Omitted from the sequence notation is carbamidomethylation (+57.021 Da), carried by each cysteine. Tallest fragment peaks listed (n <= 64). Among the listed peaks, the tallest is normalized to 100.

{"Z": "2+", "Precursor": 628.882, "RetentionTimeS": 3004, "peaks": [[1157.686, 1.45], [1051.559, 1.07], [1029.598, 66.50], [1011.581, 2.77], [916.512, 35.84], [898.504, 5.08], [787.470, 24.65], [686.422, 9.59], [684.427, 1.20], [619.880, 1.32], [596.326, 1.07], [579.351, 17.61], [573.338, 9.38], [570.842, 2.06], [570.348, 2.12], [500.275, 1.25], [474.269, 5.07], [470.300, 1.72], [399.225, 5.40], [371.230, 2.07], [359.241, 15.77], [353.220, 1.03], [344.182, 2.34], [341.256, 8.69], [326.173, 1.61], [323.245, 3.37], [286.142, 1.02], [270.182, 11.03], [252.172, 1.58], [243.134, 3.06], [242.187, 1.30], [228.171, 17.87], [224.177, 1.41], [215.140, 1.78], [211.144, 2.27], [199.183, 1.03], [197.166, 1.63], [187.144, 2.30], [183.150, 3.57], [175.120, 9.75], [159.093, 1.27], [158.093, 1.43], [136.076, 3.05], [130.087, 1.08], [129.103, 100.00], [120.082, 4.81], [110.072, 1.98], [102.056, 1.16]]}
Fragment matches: 1029.598 = y9; 916.512 = y8; 787.470 = y7; 228.171 = b2; 579.351 = y10²⁺; 359.241 = y3; 175.120 = y1; 686.422 = y6; 573.338 = y5; 341.256 = b3; 399.225 = internal LVDA; 898.504 = y8-H2O; 474.269 = y4; 323.245 = b3-H2O; 243.134 = internal LE; 1011.581 = y9-H2O; 344.182 = internal LET; 187.144 = internal TL-CO; 211.144 = b2-NH3; 570.348 = y10-H2O²⁺; 371.230 = internal KLE; 570.842 = y10-NH3²⁺; 215.140 = internal TL; 470.300 = b4; 326.173 = internal LET-H2O; 1157.686 = y10; 158.093 = y1-NH3; 619.880 = p-H2O²⁺; 242.187 = internal KL; 684.427 = b6; 102.056 = imm(E); 353.220 = internal KLE-H2O; 286.142 = internal VDA
Interpretation: VKLETLVDALR
Probability correct: 0.99
Modifications: none | Matched intensity: 66% | Bond coverage: 9 of 10 | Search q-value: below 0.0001 | Source protein: RRM domain-containing protein (FUG_LOCUS72768, A0A2H3GEQ5) | Location: 19-29 | Organism: Gibberella zeae | Precursor neutral mass: 1255.749 Da | Order not shown by the fragments: A9-L10

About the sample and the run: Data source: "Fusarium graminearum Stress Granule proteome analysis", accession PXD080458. The sample material stems from Fusarium graminearum. enzyme=trypsin. Measurements were performed with Q Exactive as the instrument.